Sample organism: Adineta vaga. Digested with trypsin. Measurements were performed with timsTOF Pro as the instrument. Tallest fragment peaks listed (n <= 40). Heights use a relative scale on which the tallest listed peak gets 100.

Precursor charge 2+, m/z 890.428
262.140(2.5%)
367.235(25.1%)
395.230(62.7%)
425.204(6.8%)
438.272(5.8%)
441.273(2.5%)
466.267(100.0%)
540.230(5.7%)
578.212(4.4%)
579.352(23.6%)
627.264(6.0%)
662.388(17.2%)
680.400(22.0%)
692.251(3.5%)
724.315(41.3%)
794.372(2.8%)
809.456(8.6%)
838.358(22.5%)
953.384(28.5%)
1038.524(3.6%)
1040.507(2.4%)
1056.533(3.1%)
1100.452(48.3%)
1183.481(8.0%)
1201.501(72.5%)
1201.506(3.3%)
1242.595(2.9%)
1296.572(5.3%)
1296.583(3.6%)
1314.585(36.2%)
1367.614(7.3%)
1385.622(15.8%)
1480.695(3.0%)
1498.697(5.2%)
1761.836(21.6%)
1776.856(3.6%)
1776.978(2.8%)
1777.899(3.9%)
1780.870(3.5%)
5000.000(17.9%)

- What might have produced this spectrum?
  [-17.0265]-QGLLALTFDNPSDYDK
Certainty: 0.99

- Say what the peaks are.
  262.140 y2
367.235 a4
395.230 b4
425.204 y3
438.272 a5
466.267 b5
540.230 y4
578.212 internal PSDYD
579.352 b6
627.264 y5
662.388 b7-H2O
680.400 b7
724.315 y6
809.456 b8-H2O
838.358 y7
953.384 y8
1038.524 b10-H2O
1056.533 b10
1100.452 y9
1183.481 y10-H2O
1201.501 y10
1296.572 y11-H2O
1314.585 y11
1367.614 y12-H2O
1385.622 y12
1480.695 y13-H2O
1498.697 y13